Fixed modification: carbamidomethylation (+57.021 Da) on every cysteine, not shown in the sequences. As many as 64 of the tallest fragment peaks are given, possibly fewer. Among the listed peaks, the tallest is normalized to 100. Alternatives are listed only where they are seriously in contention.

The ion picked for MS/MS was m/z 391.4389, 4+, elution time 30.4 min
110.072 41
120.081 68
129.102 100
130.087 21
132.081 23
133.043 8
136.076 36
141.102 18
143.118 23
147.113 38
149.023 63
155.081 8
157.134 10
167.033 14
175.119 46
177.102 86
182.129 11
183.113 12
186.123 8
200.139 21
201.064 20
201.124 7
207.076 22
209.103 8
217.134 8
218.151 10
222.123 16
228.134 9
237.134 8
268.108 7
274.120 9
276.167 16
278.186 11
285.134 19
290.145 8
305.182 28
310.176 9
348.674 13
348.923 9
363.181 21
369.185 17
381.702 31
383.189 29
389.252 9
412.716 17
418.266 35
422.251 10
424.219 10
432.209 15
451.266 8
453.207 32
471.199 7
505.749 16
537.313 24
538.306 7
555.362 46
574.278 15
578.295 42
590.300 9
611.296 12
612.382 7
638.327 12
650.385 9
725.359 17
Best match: NGPFHADVSGKYDR, confident
Mods: none; Mass error: -0.5 ppm; Matched intensity: 30%; Bonds covered: 10 of 13; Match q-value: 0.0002; Observed mass: 1561.726 Da; Order taken from the database: N1-G2, A6-D7, G10-K11
Assigned peaks:
  175.119 y1
  290.145 y2
  453.207 y3
  638.327 y5
  725.359 y6
  363.181 y6^2
  412.716 y7^2
  505.749 y9^2
  574.278 y10^2
  383.189 y10^3
  432.209 y11^3
  348.674 y12^4
  471.199 internal FHAD
  110.072 immonium H
  120.081 immonium F
  136.076 immonium Y
  348.923 y12^4+i

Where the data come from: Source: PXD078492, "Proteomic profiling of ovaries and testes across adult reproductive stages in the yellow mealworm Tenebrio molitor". The sample was taken from Tenebrio molitor. Sample conditions: material: ovary; time: 1 days post-eclosion. The peptides result from digestion with trypsin. Measured on Q Exactive HF (HCD).